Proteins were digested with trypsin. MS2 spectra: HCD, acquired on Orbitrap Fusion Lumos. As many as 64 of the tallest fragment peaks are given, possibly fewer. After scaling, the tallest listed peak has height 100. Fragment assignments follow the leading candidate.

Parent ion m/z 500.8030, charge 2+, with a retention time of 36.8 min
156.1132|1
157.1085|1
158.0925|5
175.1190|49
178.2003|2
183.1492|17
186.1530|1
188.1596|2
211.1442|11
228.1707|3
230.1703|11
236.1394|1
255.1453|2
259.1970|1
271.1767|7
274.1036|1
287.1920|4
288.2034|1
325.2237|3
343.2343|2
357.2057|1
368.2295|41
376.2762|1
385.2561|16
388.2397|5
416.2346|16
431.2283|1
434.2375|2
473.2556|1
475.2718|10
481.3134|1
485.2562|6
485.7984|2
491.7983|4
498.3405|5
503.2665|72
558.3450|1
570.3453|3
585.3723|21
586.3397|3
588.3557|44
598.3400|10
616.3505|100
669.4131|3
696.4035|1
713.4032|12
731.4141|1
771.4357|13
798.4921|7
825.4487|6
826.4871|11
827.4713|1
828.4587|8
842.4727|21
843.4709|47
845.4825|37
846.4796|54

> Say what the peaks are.
175.1190 = y1 +R, 288.2034 = y2 +I, 385.2561 = y3 +P, 498.3405 = y4 +I, 585.3723 = y5 +S, 287.1920 = b1 +[+229.1629]-G, 416.2346 = b2 +E, 503.2665 = b3 +S, 616.3505 = b4 +I, 713.4032 = b5 +P, 826.4871 = b6 +I, 157.1085 = y1-H2O, 158.0925 = y1-NH3, 271.1767 = y2-NH3, 368.2295 = y3-NH3, 481.3134 = y4-NH3, 696.4035 = y6-H2O, 485.2562 = b3-H2O, 598.3400 = b4-H2O, 259.1970 = a1, 388.2397 = a2, 475.2718 = a3, 588.3557 = a4, 798.4921 = a6, 491.7983 = precursor-H2O++, 183.1492 = int(IP-CO), 211.1442 = int(IP), 230.1703 = whole tag

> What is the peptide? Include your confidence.
* [+229.1629]-GESIPIR, 0.99

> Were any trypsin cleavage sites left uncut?
It has none.

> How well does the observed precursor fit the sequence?
Calculation gives m/z 500.8031, hence an error of -0.1 ppm.

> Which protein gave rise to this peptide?
Vacuolar protein sorting-associated protein 26A (Vps26a, P40336), residues 243 to 249; number of other genes with the same peptide: 1.